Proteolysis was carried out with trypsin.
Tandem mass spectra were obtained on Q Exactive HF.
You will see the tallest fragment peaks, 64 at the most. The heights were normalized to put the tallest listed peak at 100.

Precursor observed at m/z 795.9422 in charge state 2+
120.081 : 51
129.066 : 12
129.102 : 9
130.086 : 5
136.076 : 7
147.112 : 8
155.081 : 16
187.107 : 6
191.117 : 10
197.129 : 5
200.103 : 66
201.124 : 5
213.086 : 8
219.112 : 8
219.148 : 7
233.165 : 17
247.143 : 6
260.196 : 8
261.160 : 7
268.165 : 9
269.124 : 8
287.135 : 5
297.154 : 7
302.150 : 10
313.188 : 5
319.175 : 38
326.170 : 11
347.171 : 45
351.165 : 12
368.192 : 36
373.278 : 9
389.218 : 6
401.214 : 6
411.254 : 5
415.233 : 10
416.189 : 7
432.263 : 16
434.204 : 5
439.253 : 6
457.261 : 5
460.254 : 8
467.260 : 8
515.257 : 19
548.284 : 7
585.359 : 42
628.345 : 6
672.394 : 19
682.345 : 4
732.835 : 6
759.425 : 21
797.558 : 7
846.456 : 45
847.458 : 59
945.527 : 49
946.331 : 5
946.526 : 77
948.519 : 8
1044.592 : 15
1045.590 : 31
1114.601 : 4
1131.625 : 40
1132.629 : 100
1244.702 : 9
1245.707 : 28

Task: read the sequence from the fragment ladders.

Since the precursor at m/z 795.9422 has charge 2+, its neutral mass is 1589.870 Da.

y ladder from the C-terminus, baseline water + proton = 19.018:
y1 147.112: +128.094 = K
y2 260.196: +113.084 = L/I
y3 373.278: +113.082 = L/I
y5 585.359: +212.081 = a gap that fits D + P (order open)
y6 672.394: +87.035 = S
y7 759.425: +87.031 = S
y8 846.456: +87.031 = S
y9 945.527: +99.071 = V
y10 1044.592: +99.065 = V
y11 1131.625: +87.033 = S
y12 1244.702: +113.077 = L/I
The last y ion falls 346.18 short of MH+, which corresponds to an unresolved gap

b series, N-terminal residue first, counted from a proton (1.007):
b? 129.066: +128.059 = a gap that fits Q, or A + G (order open)
b? 200.103: +71.037 = A
b? 347.171: +147.068 = F
b? 460.254: +113.083 = L/I

These steps get as far as [128.059]AFLSVVSSS[212.081]LLK, leaving the gaps open. Mass does not tell L from I, so L stands for either.

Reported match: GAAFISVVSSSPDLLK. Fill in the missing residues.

- GA: calculated 128.059, observed 128.059
- PD: calculated 212.080, observed 212.081
Total: 1589.866 Da calculated, 1589.870 Da from the precursor.

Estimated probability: 0.99
Ion assignments: 120.081 immonium F, 129.066 b2, 129.102 y1-18, 130.086 y1-17, 147.112 y1, 187.107 internal SV, 191.117 internal AF-28, 200.103 b3, 201.124 internal IS, 213.086 internal PD, 219.112 internal AF, 233.165 internal FI-28, 260.196 y2, 261.160 internal FI, 319.175 a4, 326.170 internal PDL, 347.171 b4, 373.278 y3, 432.263 a5, 439.253 internal PDLL, 460.254 b5, 585.359 y5, 628.345 b7-18, 672.394 y6, 759.425 y7, 846.456 y8, 945.527 y9, 1044.592 y10, 1114.601 y11-17, 1131.625 y11, 1244.702 y12